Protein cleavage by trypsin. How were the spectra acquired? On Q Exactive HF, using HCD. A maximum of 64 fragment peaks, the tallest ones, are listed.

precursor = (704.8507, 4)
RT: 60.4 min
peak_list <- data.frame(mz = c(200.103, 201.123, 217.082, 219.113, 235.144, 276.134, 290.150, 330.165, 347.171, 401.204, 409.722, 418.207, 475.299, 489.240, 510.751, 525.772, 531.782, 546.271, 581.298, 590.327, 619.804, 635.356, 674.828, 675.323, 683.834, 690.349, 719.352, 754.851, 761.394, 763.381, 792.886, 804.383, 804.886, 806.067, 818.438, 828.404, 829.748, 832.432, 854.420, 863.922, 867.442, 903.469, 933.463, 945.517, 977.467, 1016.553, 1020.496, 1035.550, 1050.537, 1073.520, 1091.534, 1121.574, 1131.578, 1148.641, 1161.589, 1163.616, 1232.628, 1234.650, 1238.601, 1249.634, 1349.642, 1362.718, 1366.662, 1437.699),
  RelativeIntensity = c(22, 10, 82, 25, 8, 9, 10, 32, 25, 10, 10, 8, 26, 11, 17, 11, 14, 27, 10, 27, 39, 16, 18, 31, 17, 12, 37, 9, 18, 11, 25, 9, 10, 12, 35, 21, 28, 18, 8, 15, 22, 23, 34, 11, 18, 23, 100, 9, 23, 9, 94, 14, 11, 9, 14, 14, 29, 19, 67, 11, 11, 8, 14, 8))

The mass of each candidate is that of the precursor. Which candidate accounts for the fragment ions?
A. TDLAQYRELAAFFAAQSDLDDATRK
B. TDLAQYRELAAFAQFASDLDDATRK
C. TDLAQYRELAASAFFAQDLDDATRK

Answer B: TDLAQYRELAAFAQFASDLDDATRK.

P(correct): 99%
Peak annotations: y9 (1020.496), y10 (1091.534), b2 (217.082), y11 (1238.601), y11²⁺ (619.804), y13²⁺ (719.352), y7 (818.438), y8 (933.463), b3 (330.165), y12-NH3²⁺ (675.323), b11 (1232.628), y22³⁺ (829.748), y5 (590.327), y10²⁺ (546.271), y4 (475.299), FAQ internal (347.171), AF internal (219.113), y14²⁺ (792.886), y23³⁺ (867.442), AQ internal (200.103), y15²⁺ (828.404), b8 (977.467), y12-H2O²⁺ (674.828), y9²⁺ (510.751), y12²⁺ (683.834), y16²⁺ (863.922), y12 (1366.662), b10 (1161.589), y21³⁺ (806.067), b12²⁺ (690.349), y20³⁺ (763.381), b8²⁺ (489.240), y12-NH3 (1349.642), AAF internal (290.150), b4 (401.204), y7²⁺ (409.722), b10²⁺ (581.298), QF internal (276.134), b9-NH3 (1073.520), b15-H2O²⁺ (854.420), y13 (1437.699), AFAQ internal (418.207)